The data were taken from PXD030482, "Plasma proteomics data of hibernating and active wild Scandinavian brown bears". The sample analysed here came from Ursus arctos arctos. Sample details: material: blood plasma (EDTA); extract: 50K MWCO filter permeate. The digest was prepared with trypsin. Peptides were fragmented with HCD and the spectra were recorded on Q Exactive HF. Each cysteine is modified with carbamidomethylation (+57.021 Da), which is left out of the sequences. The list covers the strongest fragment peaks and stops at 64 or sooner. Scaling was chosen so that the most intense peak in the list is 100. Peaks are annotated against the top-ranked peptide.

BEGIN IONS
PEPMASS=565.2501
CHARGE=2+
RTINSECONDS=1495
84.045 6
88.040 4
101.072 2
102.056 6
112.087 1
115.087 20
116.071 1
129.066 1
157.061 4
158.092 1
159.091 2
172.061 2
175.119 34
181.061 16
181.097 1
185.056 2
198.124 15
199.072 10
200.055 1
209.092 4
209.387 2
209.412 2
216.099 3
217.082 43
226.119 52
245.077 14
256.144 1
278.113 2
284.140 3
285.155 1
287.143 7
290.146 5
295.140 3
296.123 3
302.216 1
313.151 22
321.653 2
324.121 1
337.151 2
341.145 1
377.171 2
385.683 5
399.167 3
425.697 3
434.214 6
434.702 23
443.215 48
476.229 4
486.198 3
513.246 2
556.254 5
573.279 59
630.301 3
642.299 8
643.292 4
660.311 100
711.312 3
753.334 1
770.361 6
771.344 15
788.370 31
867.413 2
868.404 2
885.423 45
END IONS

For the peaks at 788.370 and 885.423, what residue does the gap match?
Taking the difference yields 97.053, in agreement with proline (P), residue mass 97.053.

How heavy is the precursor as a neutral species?
By the relation M = (m/z − 1.00728) × 2, M is 1128.486 Da.

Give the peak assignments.
* 175.12 = y_1
* 290.15 = y_2
* 476.23 = y_3
* 573.28 = y_4
* 287.14 = y_4²⁺
* 660.31 = y_5
* 788.37 = y_6
* 885.42 = y_7
* 443.22 = y_7²⁺
* 245.08 = b_2
* 158.09 = y_1-NH3
* 642.30 = y_5-H2O
* 321.65 = y_5-H2O²⁺
* 770.36 = y_6-H2O
* 771.34 = y_6-NH3
* 385.68 = y_6-H2O²⁺
* 867.41 = y_7-H2O
* 868.40 = y_7-NH3
* 434.21 = y_7-H2O²⁺
* 434.70 = y_7-NH3²⁺
* 324.12 = b_3-H2O
* 88.04 = a_1
* 217.08 = a_2
* 198.12 = PQ-CO internal
* 216.10 = QS internal
* 226.12 = PQ internal
* 256.14 = PW-CO internal
* 284.14 = PW internal
* 295.14 = PQS-H2O internal
* 313.15 = PQS internal
* 399.17 = PWD internal
* 486.20 = SPWD internal
* 711.31 = PQSPWD internal
* 84.05 = immonium E-H2O
* 101.07 = immonium Q
* 102.06 = immonium E
* 112.09 = immonium R-NH3
* 159.09 = immonium W

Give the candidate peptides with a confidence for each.
DEPQSPWDR 0.99

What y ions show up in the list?
y1, y2, y3, y4, y5, y6 and y7.

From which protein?
Apolipoprotein A-I (APOA1, A0A452S0P0, Ursus americanus), residues 25 to 33 (other genes whose proteins hold it: 1).

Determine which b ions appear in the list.
b2.

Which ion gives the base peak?
At m/z 660.311 the ion is y_5, which denotes the last 5 residues (SPWDR), charge 1+.